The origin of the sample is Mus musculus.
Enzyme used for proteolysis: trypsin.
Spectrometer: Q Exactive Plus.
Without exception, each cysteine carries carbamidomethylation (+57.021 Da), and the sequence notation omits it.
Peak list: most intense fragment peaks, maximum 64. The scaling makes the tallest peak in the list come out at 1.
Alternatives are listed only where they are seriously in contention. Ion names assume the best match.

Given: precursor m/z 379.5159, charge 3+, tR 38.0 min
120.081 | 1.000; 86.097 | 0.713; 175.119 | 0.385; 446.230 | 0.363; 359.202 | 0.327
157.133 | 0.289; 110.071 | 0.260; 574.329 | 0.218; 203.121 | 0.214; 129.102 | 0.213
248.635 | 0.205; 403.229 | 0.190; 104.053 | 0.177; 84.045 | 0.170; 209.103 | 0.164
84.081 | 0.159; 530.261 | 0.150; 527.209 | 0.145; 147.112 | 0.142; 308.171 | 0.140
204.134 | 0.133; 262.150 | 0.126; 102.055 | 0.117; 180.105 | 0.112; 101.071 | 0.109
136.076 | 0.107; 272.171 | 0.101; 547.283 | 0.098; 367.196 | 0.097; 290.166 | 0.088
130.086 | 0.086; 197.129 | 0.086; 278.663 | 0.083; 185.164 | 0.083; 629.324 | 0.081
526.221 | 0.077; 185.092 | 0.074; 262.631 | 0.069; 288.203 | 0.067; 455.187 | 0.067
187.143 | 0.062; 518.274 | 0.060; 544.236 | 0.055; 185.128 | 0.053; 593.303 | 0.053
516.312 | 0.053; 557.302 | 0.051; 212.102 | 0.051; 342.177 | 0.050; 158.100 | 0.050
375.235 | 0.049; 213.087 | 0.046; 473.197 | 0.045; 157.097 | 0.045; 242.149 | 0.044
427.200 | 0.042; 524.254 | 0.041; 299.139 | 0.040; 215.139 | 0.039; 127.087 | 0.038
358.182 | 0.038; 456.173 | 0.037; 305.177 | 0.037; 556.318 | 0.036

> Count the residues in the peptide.
Residue count: 10.

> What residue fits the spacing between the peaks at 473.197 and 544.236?
Gap of 71.039 observed, consistent with residue mass 71.037 for alanine (A).

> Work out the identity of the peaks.
imm E-H2O at 84.05; a1 at 101.07; imm E at 102.06; imm F at 120.08; y1 at 175.12; y3++ at 180.11; b2-H2O at 212.10; b2-NH3 at 213.09; y2 at 262.15; y3-NH3 at 342.18; y3 at 359.20; y4 at 446.23; b4-H2O at 455.19; b4-NH3 at 456.17; b4 at 473.20; b5-H2O at 526.22; b5-NH3 at 527.21; b5 at 544.24; y5 at 593.30

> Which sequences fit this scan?
* QTENAFSPSR 99%

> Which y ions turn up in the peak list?
y1, y2, y3, y4 and y5.